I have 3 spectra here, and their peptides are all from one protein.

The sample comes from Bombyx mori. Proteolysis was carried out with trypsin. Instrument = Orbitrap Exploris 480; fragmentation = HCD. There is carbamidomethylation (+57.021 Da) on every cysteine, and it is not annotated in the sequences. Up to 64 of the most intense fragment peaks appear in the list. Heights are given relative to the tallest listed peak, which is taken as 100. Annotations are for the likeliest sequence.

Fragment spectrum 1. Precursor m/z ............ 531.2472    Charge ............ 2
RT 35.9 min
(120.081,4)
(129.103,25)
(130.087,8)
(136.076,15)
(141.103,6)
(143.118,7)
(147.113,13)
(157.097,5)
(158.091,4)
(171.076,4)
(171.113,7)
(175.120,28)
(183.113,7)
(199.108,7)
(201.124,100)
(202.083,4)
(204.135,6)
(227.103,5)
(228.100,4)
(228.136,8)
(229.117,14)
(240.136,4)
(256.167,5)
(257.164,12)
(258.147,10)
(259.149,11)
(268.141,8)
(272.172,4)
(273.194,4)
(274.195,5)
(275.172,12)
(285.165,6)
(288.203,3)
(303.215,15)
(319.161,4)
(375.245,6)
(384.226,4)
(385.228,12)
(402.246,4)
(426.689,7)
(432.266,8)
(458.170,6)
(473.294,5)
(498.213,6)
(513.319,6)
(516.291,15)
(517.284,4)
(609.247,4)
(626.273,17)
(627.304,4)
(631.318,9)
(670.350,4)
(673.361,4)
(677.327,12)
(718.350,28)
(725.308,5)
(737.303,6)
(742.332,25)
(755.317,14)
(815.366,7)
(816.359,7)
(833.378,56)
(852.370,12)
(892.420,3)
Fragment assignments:
175.12	y1
288.20	y2
402.25	y3
516.29	y4
631.32	y5
718.35	y6
833.38	y7
229.12	b2
158.09	y1-NH3
815.37	y7-H2O
201.12	a2
228.14	int. NI
Best candidate: DLDSDNNIR (secure, 99%)
Further peaks fit a co-eluting peptide: QRPGMGDPEQCYR, charge 3, m/z 531.90; its peaks: y3 498.21, y4 626.27, b6 627.30, b7 742.33, y5 755.32, y6 852.37

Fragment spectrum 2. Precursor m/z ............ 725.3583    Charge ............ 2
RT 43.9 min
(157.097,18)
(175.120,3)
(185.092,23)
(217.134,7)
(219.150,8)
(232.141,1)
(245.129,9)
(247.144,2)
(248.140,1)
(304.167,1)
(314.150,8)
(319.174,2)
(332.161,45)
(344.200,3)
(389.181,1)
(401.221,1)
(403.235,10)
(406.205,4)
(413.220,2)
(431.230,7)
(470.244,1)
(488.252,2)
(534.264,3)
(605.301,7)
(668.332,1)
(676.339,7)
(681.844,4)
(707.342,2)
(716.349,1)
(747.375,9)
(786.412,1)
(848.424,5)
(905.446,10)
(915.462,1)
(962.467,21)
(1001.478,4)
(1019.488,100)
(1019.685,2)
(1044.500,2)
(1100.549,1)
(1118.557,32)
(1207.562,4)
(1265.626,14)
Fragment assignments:
175.12	y1
232.14	y2
319.17	y3
406.21	y4
534.26	y5
605.30	y6
676.34	y7
747.38	y8
848.42	y9
905.45	y10
962.47	y11
1019.49	y12
1118.56	y13
1265.63	y14
681.84	y15++
185.09	b2
332.16	b3
431.23	b4
488.25	b5
389.18	y4-NH3
1001.48	y12-H2O
1100.55	y13-H2O
314.15	b3-H2O
413.22	b4-H2O
470.24	b5-H2O
157.10	a2
304.17	a3
403.24	a4
716.35	parent-H2O++
217.13	int. PF-CO
219.15	int. FV-CO
245.13	int. PF
247.14	int. FV
344.20	int. PFV
401.22	int. PFVG
Best candidate: SPFVGGGTAAAQSSGR (secure, 99%)

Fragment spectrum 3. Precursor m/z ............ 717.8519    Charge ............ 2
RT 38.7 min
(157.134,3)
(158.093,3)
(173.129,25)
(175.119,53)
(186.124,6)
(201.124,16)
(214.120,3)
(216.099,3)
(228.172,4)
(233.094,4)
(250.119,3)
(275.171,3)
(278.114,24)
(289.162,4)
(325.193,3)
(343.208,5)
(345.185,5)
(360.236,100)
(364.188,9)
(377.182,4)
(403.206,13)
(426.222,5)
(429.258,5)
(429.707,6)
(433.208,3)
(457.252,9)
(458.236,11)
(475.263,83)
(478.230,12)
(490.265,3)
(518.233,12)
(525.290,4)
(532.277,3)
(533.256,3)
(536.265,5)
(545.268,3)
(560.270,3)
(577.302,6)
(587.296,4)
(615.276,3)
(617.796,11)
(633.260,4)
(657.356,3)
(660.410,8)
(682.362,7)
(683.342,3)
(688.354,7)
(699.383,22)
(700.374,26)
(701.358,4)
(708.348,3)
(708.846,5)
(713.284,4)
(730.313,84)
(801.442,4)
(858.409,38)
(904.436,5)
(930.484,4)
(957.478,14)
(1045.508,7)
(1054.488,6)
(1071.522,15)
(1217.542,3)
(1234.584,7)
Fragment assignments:
175.12	y1
289.16	y2
403.21	y3
518.23	y4
633.26	y5
730.31	y6
858.41	y7
429.71	y7++
957.48	y8
1071.52	y9
536.27	y9++
1234.58	y10
617.80	y10++
201.12	b2
364.19	b3
478.23	b4
577.30	b5
158.09	y1-NH3
713.28	y6-NH3
1054.49	y9-NH3
560.27	b5-NH3
173.13	a2
708.85	parent-H2O++
186.12	int. NV-CO
214.12	int. NV
228.17	int. VK
250.12	int. YN-CO
278.11	int. YN
377.18	int. YNV
490.27	int. LYNV
Best candidate: SLYNVKPDDNNR (secure, 99%)

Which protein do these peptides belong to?
Uncharacterized protein (A0A8R2GBH3).